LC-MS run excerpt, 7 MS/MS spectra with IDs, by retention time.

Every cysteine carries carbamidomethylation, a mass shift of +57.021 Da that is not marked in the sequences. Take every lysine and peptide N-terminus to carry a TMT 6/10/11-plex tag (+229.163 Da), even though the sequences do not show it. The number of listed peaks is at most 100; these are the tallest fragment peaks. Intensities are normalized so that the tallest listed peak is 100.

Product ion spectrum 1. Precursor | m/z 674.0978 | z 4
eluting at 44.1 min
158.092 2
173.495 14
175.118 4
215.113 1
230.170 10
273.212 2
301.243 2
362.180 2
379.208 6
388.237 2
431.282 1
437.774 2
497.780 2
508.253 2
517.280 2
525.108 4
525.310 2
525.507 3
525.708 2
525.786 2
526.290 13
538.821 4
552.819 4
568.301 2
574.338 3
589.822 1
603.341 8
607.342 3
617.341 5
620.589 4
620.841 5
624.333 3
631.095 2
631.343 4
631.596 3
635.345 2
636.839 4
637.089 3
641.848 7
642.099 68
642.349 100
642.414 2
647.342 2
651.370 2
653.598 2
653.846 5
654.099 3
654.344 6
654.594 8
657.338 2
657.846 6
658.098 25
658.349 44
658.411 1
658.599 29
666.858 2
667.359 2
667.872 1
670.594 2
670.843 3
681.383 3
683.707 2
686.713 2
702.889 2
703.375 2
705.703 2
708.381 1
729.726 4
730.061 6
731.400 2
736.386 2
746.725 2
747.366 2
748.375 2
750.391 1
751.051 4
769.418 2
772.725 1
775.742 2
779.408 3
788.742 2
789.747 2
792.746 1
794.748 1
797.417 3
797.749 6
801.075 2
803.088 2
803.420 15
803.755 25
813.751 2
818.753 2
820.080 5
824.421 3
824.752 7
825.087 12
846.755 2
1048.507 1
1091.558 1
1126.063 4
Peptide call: SAETEKEM(ox)ATM(ox)KEEFGR
Posterior probability: 90%
Modifications: oxidation on M8 and oxidation on M11
Mass error: -1.3 ppm
Order not shown by the fragments: S1-A2, T4-E5, A9-M11, K12-E13, F15-G16
Interpreted peaks: [(658.349, "p-CH4SO++++ iso1"), (658.599, "p-CH4SO++++ iso2"), (658.098, "p-CH4SO++++"), (230.170, "tag ion"), (379.208, "y3"), (617.341, "b7++"), (175.118, "y1"), (552.819, "b6++"), (517.280, "b3"), (508.253, "y4"), (497.780, "y6++"), (657.338, "y9++"), (747.366, "b5"), (362.180, "y3-NH3"), (388.237, "b2"), (158.092, "y1-NH3"), (215.113, "y2-NH3")]

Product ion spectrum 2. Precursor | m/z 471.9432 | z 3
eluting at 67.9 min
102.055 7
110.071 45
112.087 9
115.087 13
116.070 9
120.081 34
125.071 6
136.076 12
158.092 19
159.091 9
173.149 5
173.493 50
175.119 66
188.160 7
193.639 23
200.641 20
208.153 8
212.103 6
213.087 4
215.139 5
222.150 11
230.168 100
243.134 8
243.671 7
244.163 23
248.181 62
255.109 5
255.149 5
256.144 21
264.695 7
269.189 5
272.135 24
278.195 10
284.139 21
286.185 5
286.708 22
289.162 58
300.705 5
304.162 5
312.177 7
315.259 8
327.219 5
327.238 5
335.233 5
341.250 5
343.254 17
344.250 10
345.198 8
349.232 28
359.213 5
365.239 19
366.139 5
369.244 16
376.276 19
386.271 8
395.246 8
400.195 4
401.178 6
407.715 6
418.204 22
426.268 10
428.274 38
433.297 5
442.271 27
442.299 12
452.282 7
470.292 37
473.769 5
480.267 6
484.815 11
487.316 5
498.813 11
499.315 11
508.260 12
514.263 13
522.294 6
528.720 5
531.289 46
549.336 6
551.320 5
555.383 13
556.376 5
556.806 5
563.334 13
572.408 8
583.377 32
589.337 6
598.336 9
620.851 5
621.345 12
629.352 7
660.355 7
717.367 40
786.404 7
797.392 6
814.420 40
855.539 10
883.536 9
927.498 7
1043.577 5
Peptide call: RTIPWLENR
Posterior probability: 99%
Modifications: only the fixed ones
Mass error: -1.0 ppm
Order not shown by the fragments: none
Interpreted peaks: [(175.119, "y1"), (289.162, "y2"), (531.289, "y4"), (717.367, "y5"), (814.420, "y6"), (470.292, "b2-NH3"), (583.377, "b3-NH3"), (349.232, "b4++"), (442.271, "b5++"), (272.135, "y2-NH3"), (193.639, "b1++"), (244.163, "b2++"), (418.204, "y3"), (158.092, "y1-NH3"), (514.263, "y4-NH3"), (563.334, "b7++"), (499.315, "b6++ iso1"), (498.813, "b6++"), (855.539, "a5"), (112.087, "Imm-R-NH3"), (883.536, "b5"), (159.091, "Imm-W"), (572.408, "a3"), (386.271, "b1"), (927.498, "y7"), (102.055, "Imm-E"), (401.178, "y3-NH3"), (407.715, "y6++"), (797.392, "y6-NH3"), (487.316, "b2"), (300.705, "b3++"), (400.195, "y3-H2O")]

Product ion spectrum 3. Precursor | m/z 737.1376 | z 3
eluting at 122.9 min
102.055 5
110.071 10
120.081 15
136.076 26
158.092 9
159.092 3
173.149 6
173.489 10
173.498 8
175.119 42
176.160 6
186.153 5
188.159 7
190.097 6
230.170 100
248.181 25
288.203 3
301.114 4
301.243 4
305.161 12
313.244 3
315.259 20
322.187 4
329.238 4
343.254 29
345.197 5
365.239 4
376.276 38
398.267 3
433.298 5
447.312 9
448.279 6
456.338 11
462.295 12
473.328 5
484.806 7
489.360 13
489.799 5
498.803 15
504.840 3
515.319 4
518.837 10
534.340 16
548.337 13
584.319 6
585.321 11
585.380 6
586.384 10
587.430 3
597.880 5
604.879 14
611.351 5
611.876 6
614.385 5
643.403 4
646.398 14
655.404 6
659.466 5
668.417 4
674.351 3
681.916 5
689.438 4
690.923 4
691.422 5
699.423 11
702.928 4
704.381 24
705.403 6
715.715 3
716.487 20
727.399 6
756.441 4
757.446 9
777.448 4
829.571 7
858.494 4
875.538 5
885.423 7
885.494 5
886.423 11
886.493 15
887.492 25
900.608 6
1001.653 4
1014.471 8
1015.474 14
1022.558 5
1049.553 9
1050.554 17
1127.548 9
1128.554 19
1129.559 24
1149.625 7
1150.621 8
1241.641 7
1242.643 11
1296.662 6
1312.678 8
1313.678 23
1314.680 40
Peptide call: KHGNTVLTALGGILK
Posterior probability: 99%
Modifications: only the fixed ones
Mass error: -0.8 ppm
Order not shown by the fragments: H2-N4, G12-I13
Interpreted peaks: [(230.170, "tag ion"), (376.276, "y1"), (716.487, "y5"), (498.803, "b5++"), (646.398, "b8-H2O++"), (604.879, "b7++"), (548.337, "b6++"), (489.360, "y2"), (110.071, "Imm-H"), (829.571, "y6"), (448.279, "b4++"), (655.404, "b8++"), (900.608, "y7"), (681.916, "b9-H2O++"), (659.466, "y4"), (691.422, "b9++ iso1"), (489.799, "b5-H2O++"), (690.923, "b9++"), (1001.653, "y8"), (587.430, "b1")]

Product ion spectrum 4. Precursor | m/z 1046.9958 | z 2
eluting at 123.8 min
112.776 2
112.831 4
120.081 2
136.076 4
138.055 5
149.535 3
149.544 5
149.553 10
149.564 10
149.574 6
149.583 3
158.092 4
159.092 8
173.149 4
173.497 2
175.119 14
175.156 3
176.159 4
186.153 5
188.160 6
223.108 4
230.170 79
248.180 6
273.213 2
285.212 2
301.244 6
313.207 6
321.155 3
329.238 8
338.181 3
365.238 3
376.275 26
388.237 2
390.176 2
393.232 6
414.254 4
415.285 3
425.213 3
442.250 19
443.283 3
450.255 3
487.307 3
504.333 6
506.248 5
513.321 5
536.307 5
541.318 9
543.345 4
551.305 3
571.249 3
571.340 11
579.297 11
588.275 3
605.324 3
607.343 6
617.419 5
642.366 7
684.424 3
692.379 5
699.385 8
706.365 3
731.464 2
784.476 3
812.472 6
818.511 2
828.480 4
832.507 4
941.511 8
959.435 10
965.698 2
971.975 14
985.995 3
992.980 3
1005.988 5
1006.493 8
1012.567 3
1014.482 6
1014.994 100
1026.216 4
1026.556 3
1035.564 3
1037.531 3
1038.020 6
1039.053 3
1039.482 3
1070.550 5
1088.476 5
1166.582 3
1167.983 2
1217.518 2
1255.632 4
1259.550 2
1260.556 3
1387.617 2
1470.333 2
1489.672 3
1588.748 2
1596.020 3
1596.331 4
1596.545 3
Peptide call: M(ox)EVTGLEEGQWYSYR
Posterior probability: 90%
Modifications: oxidation on M1
Mass error: -0.2 ppm
Order not shown by the fragments: M1-E2, V3-T4, G5-L6, G9-W11
Interpreted peaks: [(1014.994, "p-CH4SO++"), (230.170, "tag ion"), (442.250, "b2-CH4SO"), (175.119, "y1"), (959.435, "y7"), (541.318, "b3-CH4SO"), (159.092, "Imm-W"), (941.511, "b7-CH4SO"), (699.385, "b5-CH4SO"), (642.366, "b4-CH4SO"), (812.472, "b6-CH4SO"), (506.248, "b2"), (1088.476, "y8"), (1070.550, "b8-CH4SO"), (136.076, "Imm-Y"), (1255.632, "b10-CH4SO"), (158.092, "y1-NH3"), (321.155, "y2-NH3"), (425.213, "y3"), (338.181, "y2"), (588.275, "y4"), (706.365, "b4"), (571.249, "y4-NH3"), (1387.617, "y11"), (1217.518, "y9")]
Likely also present: YGEICGFSDTNLQK (2+), giving y1 376.275, b2 450.255, y2 504.333, b3 579.297, y3 617.419, b4 692.379, y4 731.464, y5 832.507

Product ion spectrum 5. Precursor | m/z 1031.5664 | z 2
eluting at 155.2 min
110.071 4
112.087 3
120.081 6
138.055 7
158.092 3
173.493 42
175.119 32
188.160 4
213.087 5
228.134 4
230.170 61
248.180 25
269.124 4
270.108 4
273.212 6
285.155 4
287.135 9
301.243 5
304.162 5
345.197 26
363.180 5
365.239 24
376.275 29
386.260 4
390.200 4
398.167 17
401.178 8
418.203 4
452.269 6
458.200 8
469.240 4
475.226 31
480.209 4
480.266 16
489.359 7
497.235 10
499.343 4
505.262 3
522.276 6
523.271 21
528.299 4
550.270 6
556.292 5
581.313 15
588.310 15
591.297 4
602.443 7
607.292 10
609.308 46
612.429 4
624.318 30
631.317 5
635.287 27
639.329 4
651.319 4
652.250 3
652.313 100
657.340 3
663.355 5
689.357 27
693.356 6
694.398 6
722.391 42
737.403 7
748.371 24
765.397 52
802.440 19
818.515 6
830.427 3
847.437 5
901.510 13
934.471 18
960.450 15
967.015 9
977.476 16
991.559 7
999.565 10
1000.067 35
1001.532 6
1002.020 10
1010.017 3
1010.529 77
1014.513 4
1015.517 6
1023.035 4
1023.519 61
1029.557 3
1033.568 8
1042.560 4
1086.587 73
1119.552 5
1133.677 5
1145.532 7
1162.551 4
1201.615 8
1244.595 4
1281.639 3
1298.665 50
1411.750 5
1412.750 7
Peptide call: DPNM(ox)VQNTVSELIK
Posterior probability: 90%
Modifications: oxidation on M4
Mass error: +0.0 ppm
Order not shown by the fragments: P2-N3, M4-V9, S10-E11
Interpreted peaks: [(230.170, "tag ion"), (376.275, "y1"), (345.197, "b1"), (999.565, "p-CH4SO++"), (489.359, "y2"), (602.443, "y3"), (818.515, "y5"), (556.292, "b3"), (639.329, "b4-CH4SO"), (528.299, "a3")]

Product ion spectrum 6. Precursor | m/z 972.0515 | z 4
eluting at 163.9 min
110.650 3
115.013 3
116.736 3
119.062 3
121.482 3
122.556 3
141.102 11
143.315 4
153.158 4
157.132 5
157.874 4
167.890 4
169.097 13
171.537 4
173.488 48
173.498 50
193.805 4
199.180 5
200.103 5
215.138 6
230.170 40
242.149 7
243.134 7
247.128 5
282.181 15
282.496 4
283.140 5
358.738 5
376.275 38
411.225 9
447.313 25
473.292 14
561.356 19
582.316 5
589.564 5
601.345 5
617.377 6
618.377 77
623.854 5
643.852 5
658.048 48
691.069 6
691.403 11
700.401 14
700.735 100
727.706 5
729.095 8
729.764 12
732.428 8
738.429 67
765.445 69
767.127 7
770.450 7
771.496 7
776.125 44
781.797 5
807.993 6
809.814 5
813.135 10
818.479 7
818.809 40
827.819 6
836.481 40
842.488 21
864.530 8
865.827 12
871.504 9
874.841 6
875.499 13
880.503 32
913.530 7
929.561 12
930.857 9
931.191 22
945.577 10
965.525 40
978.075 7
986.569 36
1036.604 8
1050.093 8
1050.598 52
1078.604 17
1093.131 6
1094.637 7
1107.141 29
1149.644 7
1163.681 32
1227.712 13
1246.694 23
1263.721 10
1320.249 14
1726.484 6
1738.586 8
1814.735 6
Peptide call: KEQTPGKGTLEDQIIQANPALEAFGNAK
Posterior probability: 99%
Modifications: only the fixed ones
Mass error: -1.3 ppm
Order not shown by the fragments: K1-E2, Q3-T4, P5-T9, E11-D12
Interpreted peaks: [(700.735, "b13+++"), (618.377, "y4"), (765.445, "y5"), (738.429, "b14+++"), (1050.598, "b13++"), (658.048, "b12+++"), (776.125, "b15+++"), (836.481, "y6"), (818.809, "b16+++"), (230.170, "tag ion"), (965.525, "y7"), (376.275, "y1"), (986.569, "b12++"), (880.503, "b18+++"), (1163.681, "b15++"), (1107.141, "b14++"), (447.313, "y2"), (1246.694, "y10"), (842.488, "b17+++"), (561.356, "y3"), (1078.604, "y8"), (282.181, "int PAL"), (473.292, "b4++"), (1320.249, "b18++"), (169.097, "int PA"), (1227.712, "b16++"), (141.102, "int PA-CO"), (945.577, "b4"), (411.225, "int PALE"), (864.530, "b10++"), (243.134, "int LE"), (242.149, "int QI"), (1149.644, "y9"), (807.993, "b9++"), (215.138, "int TL"), (601.345, "y4-NH3"), (358.738, "b2++"), (283.140, "int ANP"), (623.854, "y10++"), (200.103, "int QA")]

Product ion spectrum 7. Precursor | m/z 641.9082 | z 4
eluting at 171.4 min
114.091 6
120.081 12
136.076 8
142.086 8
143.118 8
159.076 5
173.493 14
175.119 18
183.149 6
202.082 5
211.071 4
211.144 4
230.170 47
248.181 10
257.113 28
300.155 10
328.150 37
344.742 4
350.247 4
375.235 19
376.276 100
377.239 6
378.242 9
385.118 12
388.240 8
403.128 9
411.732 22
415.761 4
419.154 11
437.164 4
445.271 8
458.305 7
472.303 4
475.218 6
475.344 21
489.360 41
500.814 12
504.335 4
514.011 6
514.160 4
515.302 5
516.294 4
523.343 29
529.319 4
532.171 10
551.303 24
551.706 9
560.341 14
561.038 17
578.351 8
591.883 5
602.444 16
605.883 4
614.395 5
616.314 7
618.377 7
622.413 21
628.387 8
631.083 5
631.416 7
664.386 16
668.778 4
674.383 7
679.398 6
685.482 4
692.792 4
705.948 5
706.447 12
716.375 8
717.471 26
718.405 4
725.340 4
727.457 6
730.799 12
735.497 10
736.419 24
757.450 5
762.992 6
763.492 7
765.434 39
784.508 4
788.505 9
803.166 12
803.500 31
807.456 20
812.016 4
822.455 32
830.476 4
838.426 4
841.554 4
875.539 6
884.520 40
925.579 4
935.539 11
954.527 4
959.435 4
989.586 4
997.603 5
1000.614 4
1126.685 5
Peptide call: KEGGLGPLKIPLLADVTR
Posterior probability: 99%
Modifications: only the fixed ones
Mass error: +0.1 ppm
Order not shown by the fragments: K1-G4, P7-L8, P11-L12, A14-D15, V16-T17
Interpreted peaks: [(230.170, "tag ion"), (884.520, "y8"), (523.343, "b9+++"), (375.235, "y3"), (175.119, "y1"), (561.038, "b10+++"), (730.799, "b15+++"), (500.814, "b6++"), (378.242, "b3-H2O++"), (674.383, "y6"), (631.416, "b12+++ iso1"), (997.603, "y9"), (631.083, "b12+++"), (472.303, "b5++"), (925.579, "b5-H2O"), (605.883, "b8++"), (784.508, "b9++"), (415.761, "b4++"), (1000.614, "b6"), (668.778, "b13+++")]

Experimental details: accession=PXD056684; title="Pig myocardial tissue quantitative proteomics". The origin of the sample is Sus scrofa domesticus. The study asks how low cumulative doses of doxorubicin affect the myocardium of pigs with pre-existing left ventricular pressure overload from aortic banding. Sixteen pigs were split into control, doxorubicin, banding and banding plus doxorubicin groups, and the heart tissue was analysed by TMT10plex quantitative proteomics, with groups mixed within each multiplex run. The sample: strain: Large White; material: myocardial tissue. The proteins had been digested by trypsin. Spectra from Orbitrap Fusion, fragmentation method HCD.